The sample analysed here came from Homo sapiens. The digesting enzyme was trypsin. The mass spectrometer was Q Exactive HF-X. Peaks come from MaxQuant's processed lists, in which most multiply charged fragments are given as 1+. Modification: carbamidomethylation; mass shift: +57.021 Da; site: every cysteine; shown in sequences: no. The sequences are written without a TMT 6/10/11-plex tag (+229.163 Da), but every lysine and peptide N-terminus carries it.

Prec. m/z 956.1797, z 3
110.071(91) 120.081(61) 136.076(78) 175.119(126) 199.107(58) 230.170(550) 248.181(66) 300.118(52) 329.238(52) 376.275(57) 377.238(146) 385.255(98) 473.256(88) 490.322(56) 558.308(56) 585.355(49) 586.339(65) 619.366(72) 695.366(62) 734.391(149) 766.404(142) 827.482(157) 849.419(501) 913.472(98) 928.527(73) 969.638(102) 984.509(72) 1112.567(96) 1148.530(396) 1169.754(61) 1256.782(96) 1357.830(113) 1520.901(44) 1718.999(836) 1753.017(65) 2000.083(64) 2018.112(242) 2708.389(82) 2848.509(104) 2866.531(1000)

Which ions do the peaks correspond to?
175.119 -> y1 +R, 385.255 -> y3 +PI, 969.638 -> y7, 1169.754 -> y9 +SL, 1256.782 -> y10 +S, 1357.830 -> y11 +T, 1520.901 -> y12 +Y, 1718.999 -> y14 +PT, 2018.112 -> y17 +PSD, 377.238 -> b1 +F, 490.322 -> b2 +L, 619.366 -> b3 +E, 734.391 -> b4 +D, 849.419 -> b5 +D, 1148.530 -> b8 +PSD, 2000.083 -> y17-H2O, 2866.531 -> precursor, 199.107 -> internal-PT, 300.118 -> internal-DPS, 120.081 -> imm(F), 136.076 -> imm(Y), 230.170 -> tag ion

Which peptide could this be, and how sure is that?
FLEDDPSDPTYTSSLGGKIPIR [high, 99%]

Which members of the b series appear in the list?
b1, b2, b3, b4, b5 and b8.